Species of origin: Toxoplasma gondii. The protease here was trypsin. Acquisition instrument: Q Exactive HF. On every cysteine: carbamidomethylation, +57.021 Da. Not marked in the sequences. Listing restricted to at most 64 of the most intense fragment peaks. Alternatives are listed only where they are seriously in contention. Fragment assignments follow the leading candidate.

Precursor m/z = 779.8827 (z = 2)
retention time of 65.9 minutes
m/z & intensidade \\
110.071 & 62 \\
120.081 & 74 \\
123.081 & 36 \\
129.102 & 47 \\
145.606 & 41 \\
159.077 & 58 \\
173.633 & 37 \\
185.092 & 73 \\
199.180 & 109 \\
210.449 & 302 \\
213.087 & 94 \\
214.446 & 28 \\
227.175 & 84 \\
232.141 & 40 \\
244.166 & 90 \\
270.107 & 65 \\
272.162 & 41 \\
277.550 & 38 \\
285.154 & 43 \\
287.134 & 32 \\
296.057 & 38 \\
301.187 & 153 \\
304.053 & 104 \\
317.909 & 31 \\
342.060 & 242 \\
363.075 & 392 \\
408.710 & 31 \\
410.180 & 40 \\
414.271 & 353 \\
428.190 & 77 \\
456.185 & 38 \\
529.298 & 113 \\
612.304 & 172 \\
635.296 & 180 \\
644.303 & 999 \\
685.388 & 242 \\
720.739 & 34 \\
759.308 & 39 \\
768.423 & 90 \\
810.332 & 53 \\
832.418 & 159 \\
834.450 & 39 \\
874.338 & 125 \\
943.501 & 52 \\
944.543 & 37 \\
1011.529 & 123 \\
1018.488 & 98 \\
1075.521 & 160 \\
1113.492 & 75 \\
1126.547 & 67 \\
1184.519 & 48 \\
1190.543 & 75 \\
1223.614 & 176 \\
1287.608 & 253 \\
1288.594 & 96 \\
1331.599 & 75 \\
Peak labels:
y12^2	644.30
y4	414.27
y12	1287.61
y7	685.39
y12-18^2	635.30
y12-64^2	612.30
y10	1075.52
y8	832.42
y3	301.19
y10-64	1011.53
y5	529.30
y9	1018.49
internal PD	213.09
y2	244.17
y8-64	768.42
y11	1190.54
internal PD-28	185.09
y11-64	1126.55
internal PDG	270.11
b2	159.08
y1-18	129.10
b3	272.16
internal PDGW	456.19
Peptide call: TGIPDGWM(+15.99)GVDIGPK (confidence 99%)
Modified residues: oxidation on M8; Theoretical neutral mass: 1557.7497 Da; Error: +0.7 ppm; Bonds covered: 11 of 14; Observed mass: 1557.751 Da